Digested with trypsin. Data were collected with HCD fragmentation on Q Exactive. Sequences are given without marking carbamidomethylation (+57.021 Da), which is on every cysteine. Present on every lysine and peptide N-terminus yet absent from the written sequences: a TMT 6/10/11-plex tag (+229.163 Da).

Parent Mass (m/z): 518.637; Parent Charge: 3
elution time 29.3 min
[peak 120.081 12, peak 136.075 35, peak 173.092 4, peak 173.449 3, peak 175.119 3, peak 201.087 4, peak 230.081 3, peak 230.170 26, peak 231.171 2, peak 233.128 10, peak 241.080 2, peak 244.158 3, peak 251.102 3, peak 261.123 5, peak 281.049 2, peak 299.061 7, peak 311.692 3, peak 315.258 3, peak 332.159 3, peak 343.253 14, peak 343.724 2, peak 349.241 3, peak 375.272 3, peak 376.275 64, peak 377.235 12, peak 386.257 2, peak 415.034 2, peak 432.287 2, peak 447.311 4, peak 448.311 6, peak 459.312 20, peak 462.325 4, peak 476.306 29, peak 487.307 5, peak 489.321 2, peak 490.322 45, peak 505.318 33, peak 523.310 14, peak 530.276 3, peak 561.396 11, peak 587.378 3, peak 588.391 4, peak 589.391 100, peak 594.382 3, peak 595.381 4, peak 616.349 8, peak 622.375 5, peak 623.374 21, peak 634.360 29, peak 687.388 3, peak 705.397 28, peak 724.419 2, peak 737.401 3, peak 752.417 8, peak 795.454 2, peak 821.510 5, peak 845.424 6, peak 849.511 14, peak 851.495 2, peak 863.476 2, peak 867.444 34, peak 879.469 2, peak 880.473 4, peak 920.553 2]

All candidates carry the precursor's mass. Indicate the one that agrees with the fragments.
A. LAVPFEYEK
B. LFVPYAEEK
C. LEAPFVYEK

Which one? B, LFVPYAEEK.

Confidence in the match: 0.99
Assignments: 376.275 is y1+, 505.318 is y2+, 634.360 is y3+, 705.397 is y4+, 343.253 is b1+, 490.322 is b2+, 589.391 is b3+, 849.511 is b5+, 487.307 is y2-H2O+, 244.158 is y2-H2O++, 616.349 is y3-H2O+, 687.388 is y4-H2O+, 315.258 is a1+, 462.325 is a2+, 561.396 is a3+, 821.510 is a5+, 173.092 is int(AE-CO), 201.087 is int(AE), 233.128 is int(PY-CO), 261.123 is int(PY), 332.159 is int(PYA), 120.081 is immonium F, 136.075 is immonium Y, 230.170 is tag ion